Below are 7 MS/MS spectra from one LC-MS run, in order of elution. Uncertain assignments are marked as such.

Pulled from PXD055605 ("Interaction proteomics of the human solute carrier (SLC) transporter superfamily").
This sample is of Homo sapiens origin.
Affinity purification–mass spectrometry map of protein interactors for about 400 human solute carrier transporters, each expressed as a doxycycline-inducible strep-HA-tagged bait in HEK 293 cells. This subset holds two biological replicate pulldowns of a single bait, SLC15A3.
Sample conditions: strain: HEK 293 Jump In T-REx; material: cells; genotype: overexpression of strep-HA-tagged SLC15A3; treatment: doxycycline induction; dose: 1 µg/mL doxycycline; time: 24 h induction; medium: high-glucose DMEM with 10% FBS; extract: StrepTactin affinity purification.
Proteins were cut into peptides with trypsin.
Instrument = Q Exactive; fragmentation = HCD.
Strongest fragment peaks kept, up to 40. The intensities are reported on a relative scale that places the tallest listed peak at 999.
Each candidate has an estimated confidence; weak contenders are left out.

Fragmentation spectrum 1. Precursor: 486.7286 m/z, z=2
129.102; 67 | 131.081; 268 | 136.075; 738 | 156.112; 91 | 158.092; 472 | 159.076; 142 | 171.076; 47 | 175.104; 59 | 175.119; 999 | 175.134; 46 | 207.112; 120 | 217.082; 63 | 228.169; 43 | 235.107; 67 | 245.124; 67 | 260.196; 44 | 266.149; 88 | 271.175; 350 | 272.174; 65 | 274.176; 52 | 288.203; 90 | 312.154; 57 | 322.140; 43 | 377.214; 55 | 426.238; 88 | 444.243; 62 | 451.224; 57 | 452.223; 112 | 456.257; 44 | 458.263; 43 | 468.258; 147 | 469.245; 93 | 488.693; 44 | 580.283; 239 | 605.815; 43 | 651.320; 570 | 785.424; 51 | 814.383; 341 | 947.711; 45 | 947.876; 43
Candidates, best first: {"SAYAQNYR": 0.99}
What each peak is: 175.119 (y1), 452.223 (y3), 580.283 (y4), 651.320 (y5), 814.383 (y6), 159.076 (b2), 322.140 (b3), 158.092 (y1-NH3), 131.081 (a2), 207.112 (internal-AY-CO), 235.107 (internal-AY), 136.075 (imm(Y))

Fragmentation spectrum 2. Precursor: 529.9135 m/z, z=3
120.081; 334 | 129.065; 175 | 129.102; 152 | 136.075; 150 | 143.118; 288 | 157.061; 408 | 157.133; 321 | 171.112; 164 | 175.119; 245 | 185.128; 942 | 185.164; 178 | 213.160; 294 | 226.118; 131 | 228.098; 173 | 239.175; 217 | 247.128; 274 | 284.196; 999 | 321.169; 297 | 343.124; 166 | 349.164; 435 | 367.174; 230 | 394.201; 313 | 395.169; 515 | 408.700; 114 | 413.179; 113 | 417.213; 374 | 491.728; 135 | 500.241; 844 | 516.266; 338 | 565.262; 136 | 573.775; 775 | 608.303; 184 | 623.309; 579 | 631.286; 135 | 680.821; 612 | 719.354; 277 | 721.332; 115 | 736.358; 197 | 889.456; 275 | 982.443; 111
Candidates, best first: {"[Formyl]-QADVFPDRDHFGR": 0.85}
What each peak is: 175.119 (y1), 516.266 (y4), 394.201 (y6++), 500.241 (y8++), 573.775 (y9++), 623.309 (y10++), 680.821 (y11++), 157.061 (b1), 228.098 (b2), 343.124 (b3), 982.443 (y8-NH3), 491.728 (y8-NH3++), 565.262 (y9-NH3++), 129.065 (a1), 120.081 (imm(F))

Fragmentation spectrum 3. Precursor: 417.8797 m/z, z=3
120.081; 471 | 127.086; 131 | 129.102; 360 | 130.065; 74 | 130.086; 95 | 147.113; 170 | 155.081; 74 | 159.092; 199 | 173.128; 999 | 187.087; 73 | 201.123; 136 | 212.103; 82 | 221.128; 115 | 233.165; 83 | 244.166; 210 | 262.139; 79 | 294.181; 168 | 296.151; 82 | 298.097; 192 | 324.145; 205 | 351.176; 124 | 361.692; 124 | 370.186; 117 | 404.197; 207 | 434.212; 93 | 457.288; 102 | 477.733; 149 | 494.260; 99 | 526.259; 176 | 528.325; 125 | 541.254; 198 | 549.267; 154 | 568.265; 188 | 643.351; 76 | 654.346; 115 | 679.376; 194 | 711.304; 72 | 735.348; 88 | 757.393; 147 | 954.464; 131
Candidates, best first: {"SLPGGWLHC[Carbamidomethyl]PK": 0.99}
What each peak is: 147.113 (y1), 244.166 (y2), 404.197 (y3), 541.254 (y4), 654.346 (y5), 954.464 (y8), 477.733 (y8++), 526.259 (y9++), 351.176 (y9+++), 201.123 (b2), 129.102 (y1-H2O), 130.086 (y1-NH3), 173.128 (a2), 127.086 (internal-PG-CO), 155.081 (internal-PG), 212.103 (internal-PGG), 298.097 (internal-HC[Carbamidomethyl]), 159.092 (imm(W))

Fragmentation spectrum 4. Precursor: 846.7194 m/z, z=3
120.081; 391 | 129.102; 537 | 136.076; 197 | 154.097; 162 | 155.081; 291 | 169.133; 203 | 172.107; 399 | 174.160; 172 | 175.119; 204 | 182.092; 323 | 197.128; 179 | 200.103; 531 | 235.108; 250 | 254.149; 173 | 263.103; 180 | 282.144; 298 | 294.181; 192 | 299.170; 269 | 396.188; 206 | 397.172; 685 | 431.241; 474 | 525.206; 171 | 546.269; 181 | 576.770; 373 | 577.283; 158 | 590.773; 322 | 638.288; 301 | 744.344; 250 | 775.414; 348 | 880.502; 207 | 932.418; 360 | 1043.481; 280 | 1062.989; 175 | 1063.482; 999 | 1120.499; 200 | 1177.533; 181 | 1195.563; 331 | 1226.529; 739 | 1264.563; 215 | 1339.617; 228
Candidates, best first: {"QAVDFLSN[Deamidated]EGHIYSTVDDDHFK": 0.35, "QAVDFLSNEGHIYSTVDDDHFK at M+1": 0.15}
The extra dalton could be deamidation or an isotope peak.
What each peak is, taking the likeliest candidate: 294.181 (y2), 431.241 (y3), 546.269 (y4), 1063.482 (y9), 1226.529 (y10), 1339.617 (y11), 1062.989 (y18++), 1120.499 (y19++), 200.103 (b2), 299.170 (b3), 129.102 (y1-H2O), 182.092 (b2-H2O), 282.144 (b3-NH3), 396.188 (b4-H2O), 397.172 (b4-NH3), 744.344 (b7-NH3), 172.107 (a2), 235.108 (internal-DF-CO), 263.103 (internal-DF), 120.081 (imm(F)), 136.076 (imm(Y))

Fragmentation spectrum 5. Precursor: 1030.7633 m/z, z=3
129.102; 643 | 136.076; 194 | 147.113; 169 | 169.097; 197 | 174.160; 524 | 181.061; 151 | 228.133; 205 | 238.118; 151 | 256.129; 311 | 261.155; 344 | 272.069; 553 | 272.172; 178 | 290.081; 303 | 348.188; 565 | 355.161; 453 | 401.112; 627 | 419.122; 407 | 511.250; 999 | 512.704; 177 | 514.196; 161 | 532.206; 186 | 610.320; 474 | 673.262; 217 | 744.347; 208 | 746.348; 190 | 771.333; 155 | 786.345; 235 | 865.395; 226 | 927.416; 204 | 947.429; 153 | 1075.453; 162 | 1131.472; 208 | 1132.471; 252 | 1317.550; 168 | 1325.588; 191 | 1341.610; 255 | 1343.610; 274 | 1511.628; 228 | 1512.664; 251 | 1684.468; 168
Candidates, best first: {"EC[Carbamidomethyl]ELPAADSC[Carbamidomethyl]AIMEGEDNEEEVVYSNK at M+2": 0.90}
What each peak is: 147.113 (y1), 261.155 (y2), 348.188 (y3), 511.250 (y4), 256.129 (y4++), 610.320 (y5), 1325.588 (y11), 290.081 (b2), 419.122 (b3), 532.206 (b4), 771.333 (b7), 1317.550 (b12), 129.102 (y1-H2O), 272.069 (b2-H2O), 401.112 (b3-H2O), 514.196 (b4-H2O), 169.097 (internal-PA), 355.161 (internal-PAAD), 136.076 (imm(Y))

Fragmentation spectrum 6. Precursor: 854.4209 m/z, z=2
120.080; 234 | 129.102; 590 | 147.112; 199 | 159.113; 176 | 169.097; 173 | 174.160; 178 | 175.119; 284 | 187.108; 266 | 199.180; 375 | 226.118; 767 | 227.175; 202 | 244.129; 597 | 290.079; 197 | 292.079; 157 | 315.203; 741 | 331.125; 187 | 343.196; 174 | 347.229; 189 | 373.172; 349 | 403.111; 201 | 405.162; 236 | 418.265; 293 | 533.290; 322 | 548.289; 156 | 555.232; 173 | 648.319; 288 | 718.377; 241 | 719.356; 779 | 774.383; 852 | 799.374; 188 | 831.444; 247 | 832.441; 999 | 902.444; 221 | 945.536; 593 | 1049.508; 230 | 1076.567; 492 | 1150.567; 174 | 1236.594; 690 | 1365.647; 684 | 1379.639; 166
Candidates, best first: {"VSGVEC[Carbamidomethyl]MIIAN[Deamidated]DATVK": 0.99}
What each peak is: 147.112 (y1), 347.229 (y3), 418.265 (y4), 533.290 (y5), 648.319 (y6), 719.356 (y7), 832.441 (y8), 1076.567 (y10), 1236.594 (y11), 1365.647 (y12), 187.108 (b2), 244.129 (b3), 343.196 (b4), 129.102 (y1-H2O), 169.097 (b2-H2O), 226.118 (b3-H2O), 159.113 (a2), 315.203 (a4), 199.180 (internal-II-CO), 227.175 (internal-II), 290.079 (internal-EC[Carbamidomethyl]), 292.079 (internal-C[Carbamidomethyl]M), 373.172 (internal-SGVE), 405.162 (internal-C[Carbamidomethyl]MI)

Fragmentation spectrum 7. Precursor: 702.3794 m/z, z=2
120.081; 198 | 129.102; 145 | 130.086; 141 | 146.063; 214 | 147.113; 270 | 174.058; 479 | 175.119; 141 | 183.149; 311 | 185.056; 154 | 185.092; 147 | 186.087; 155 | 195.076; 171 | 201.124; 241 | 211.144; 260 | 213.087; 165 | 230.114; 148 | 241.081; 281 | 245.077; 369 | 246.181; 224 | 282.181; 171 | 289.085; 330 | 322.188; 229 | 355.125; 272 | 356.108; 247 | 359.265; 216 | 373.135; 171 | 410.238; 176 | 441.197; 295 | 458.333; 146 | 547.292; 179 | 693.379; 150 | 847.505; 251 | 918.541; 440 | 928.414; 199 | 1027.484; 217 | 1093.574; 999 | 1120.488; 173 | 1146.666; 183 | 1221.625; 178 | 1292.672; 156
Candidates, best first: {"QEDIANFQVLVK": 0.99}
What each peak is: 147.113 (y1), 246.181 (y2), 359.265 (y3), 458.333 (y4), 847.505 (y7), 918.541 (y8), 373.135 (b3), 129.102 (y1-H2O), 130.086 (y1-NH3), 241.081 (b2-NH3), 355.125 (b3-H2O), 356.108 (b3-NH3), 928.414 (b8-H2O), 1027.484 (b9-H2O), 230.114 (a2), 693.379 (parent-H2O++), 120.081 (imm(F))